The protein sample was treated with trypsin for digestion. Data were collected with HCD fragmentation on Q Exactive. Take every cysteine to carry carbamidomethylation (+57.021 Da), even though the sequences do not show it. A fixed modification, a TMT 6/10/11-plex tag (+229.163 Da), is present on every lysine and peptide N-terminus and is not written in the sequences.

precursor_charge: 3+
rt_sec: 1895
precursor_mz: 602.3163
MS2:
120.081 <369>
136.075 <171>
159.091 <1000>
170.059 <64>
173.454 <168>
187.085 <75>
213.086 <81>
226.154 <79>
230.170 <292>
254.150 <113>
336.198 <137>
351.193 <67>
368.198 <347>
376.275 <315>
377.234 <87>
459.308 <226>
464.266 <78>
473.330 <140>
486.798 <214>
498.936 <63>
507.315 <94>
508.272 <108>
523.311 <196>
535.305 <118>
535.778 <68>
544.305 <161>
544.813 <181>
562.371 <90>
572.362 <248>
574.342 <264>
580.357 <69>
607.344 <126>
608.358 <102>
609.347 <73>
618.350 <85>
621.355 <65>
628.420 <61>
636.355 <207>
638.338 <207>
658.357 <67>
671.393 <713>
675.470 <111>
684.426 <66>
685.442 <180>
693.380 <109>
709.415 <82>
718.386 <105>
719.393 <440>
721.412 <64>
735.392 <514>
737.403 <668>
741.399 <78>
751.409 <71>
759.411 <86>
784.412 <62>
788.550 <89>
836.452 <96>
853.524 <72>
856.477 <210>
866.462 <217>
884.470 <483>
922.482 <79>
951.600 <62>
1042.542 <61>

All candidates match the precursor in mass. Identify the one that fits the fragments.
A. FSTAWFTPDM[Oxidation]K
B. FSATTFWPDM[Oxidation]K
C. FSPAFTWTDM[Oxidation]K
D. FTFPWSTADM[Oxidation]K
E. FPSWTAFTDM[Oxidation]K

The answer is B, FSATTFWPDM[Oxidation]K.

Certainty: confident
Fragment matches: immonium F 120.081, immonium W 159.091, PD internal 213.086, cleaved tag 230.170, y4-CH4SO++ 336.198, y4++ 368.198, y1 376.275, b1 377.234, b2 464.266, a3 507.315, y2 523.311, b3 535.305, y3-CH4SO 574.342, a4 608.358, b4-H2O 618.350, b4 636.355, y3 638.338, y4-CH4SO 671.393, b5-H2O 719.393, y4 735.392, b5 737.403, a6 856.477, b6-H2O 866.462, b6 884.470